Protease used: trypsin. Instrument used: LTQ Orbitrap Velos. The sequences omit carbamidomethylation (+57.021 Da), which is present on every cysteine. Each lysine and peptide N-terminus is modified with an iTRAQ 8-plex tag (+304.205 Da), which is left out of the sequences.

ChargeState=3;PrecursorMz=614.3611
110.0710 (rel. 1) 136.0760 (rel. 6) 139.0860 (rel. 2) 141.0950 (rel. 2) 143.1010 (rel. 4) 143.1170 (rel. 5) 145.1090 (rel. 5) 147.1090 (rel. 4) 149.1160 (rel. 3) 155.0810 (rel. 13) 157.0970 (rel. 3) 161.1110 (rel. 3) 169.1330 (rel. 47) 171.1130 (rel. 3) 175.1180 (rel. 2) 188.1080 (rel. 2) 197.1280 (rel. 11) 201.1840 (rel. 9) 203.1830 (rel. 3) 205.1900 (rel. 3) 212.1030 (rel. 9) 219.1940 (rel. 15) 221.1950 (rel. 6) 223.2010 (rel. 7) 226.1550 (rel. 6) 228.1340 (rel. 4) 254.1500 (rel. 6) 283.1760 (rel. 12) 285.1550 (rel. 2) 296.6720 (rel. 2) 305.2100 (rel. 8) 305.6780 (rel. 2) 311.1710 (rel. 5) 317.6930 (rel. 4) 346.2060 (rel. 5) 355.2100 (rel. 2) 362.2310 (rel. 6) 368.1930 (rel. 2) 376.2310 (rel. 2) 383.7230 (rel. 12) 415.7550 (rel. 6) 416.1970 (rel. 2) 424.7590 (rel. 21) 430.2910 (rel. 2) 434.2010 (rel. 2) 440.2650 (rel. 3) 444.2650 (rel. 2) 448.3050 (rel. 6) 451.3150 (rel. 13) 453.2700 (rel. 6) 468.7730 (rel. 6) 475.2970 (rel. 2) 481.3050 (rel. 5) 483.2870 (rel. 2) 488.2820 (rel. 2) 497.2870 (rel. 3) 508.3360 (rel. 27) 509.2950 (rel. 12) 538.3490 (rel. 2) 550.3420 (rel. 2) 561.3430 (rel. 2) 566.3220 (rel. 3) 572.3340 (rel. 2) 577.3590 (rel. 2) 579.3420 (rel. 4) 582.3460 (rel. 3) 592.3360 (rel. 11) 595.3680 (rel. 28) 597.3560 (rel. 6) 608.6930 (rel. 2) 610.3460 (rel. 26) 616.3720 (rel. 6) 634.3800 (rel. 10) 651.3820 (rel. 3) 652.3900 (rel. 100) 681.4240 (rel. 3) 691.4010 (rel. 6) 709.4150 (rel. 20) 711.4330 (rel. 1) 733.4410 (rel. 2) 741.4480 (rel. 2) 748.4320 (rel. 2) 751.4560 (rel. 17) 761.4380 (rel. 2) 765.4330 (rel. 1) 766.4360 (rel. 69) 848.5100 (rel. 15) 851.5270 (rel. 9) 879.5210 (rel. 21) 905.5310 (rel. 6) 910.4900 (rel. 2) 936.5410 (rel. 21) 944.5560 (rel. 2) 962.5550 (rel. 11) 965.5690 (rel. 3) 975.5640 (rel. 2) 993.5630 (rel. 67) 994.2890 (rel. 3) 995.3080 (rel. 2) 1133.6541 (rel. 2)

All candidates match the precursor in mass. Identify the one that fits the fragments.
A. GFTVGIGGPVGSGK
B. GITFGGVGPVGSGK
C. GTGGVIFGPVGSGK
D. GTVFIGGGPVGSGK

It is A, GFTVGIGGPVGSGK.

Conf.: 99%
Fragment assignments: 143.1170 int(GI-28), 155.0810 int(GP), 157.0970 int(VG), 169.1330 int(PV-28), 171.1130 int(GI), 197.1280 int(PV), 212.1030 int(GGP), 228.1340 int(GIG), 254.1500 int(GPV), 285.1550 int(GIGG), 305.2100 cleaved tag, 311.1710 int(GGPV), 317.6930 y4-18(2+), 362.2310 b1, 376.2310 y5(2+), 415.7550 y6-18(2+), 424.7590 y6(2+), 444.2650 y7-18(2+), 451.3150 y1, 453.2700 y7(2+), 481.3050 a2, 508.3360 y2, 509.2950 b2, 577.3590 y3-18, 582.3460 a3, 592.3360 b3-18, 595.3680 y3, 610.3460 b3, 616.3720 y11(2+), 634.3800 y4-18, 652.3900 y4, 681.4240 a4, 691.4010 b4-18, 709.4150 b4, 733.4410 y5-18, 748.4320 b5-18, 751.4560 y5, 766.4360 b5, 848.5100 y6, 851.5270 a6, 879.5210 b6, 905.5310 y7, 936.5410 b7, 962.5550 y8, 965.5690 a8, 993.5630 b8